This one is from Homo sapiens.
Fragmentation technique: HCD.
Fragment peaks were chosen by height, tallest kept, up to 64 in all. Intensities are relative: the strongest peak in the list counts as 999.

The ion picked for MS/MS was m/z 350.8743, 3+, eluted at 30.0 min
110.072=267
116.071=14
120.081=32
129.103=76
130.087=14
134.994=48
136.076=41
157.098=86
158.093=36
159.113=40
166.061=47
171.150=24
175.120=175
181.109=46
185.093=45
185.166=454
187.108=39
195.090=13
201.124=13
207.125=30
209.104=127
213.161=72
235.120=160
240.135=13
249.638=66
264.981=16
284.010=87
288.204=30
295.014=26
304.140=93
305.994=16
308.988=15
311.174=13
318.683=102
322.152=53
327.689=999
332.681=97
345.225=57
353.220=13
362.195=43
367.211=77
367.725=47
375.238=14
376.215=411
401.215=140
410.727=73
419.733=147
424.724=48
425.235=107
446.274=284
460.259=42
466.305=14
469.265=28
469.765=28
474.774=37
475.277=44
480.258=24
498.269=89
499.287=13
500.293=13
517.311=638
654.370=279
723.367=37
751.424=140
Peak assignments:
ion	m/z
y1	175.12
y2	288.20
y3	345.23
y4	446.27
y5	517.31
y6	654.37
y6²⁺	327.69
y7	751.42
y7²⁺	376.22
y8²⁺	419.73
y9²⁺	469.27
b2	213.16
y1-NH3	158.09
y6-H2O²⁺	318.68
y7-H2O²⁺	367.21
y8-H2O²⁺	410.73
y9-H2O²⁺	460.26
a2	185.17
internal SP-CO	157.10
internal VS-CO	159.11
internal HA-CO	181.11
internal SP	185.09
internal VS	187.11
internal PH-CO	207.13
internal HA	209.10
internal PH	235.12
internal SPH-H2O	304.14
internal SPH	322.15
imm(H)	110.07
y9²⁺+i	469.77
Rank 1: LVSPHATGIR
P(correct): 0.99
Modifications: none | Molecular formula: C46H79N15O13 | Calculated mass: 1049.5982 Da | Backbone bonds with an ion: 9 of 9 | Source protein: Protein cordon-bleu (COBL, O75128) | Location: 739-748 | Observed mass: 1049.601 Da | Stretches of unproven order: none